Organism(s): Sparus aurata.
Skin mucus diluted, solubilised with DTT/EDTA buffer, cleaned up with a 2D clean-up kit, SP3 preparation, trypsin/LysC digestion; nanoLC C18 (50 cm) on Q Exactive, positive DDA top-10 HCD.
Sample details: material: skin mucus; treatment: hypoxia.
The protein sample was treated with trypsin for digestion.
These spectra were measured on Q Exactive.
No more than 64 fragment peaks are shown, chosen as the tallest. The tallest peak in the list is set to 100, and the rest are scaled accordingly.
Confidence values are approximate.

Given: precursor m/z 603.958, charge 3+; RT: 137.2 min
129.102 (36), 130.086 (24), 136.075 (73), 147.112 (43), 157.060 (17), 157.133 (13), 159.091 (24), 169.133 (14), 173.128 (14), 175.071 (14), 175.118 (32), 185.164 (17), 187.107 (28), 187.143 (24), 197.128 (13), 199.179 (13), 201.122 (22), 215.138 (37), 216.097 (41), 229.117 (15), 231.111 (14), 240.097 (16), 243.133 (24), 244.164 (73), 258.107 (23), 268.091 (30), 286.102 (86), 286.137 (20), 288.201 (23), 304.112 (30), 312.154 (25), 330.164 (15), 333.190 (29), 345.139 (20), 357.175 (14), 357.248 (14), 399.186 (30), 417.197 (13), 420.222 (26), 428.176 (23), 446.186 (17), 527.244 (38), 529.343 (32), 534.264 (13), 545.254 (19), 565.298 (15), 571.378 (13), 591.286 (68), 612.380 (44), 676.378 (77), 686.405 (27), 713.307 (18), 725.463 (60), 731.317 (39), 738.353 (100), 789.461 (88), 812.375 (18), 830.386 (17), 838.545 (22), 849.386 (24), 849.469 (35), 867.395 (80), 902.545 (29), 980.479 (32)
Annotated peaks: 129.102 is y1-H2O; 130.086 is y1-NH3; 147.112 is y1; 159.091 is Imm-W; 216.097 is b2; 286.137 is VAD internal; 312.154 is ETV-H2O internal; 330.164 is ETV internal; 333.190 is y2; 345.139 is b3; 420.222 is y3; 428.176 is b4-H2O; 446.186 is b4; 527.244 is b5-H2O; 534.264 is y4; 545.254 is b5; 591.286 is y5; 713.307 is b7-H2O; 731.317 is b7; 738.353 is y6; 812.375 is b8-H2O; 830.386 is b8; 849.386 is y7-H2O; 867.395 is y7; 980.479 is y8
Best hit: SQETVADVLEFGNSWK (prob. 99%)
PTMs: none
Chemical formula: C80H120N20O28
Theoretical neutral mass: 1808.8581 Da
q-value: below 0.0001
Order not shown by the fragments: S1-Q2, A6-D7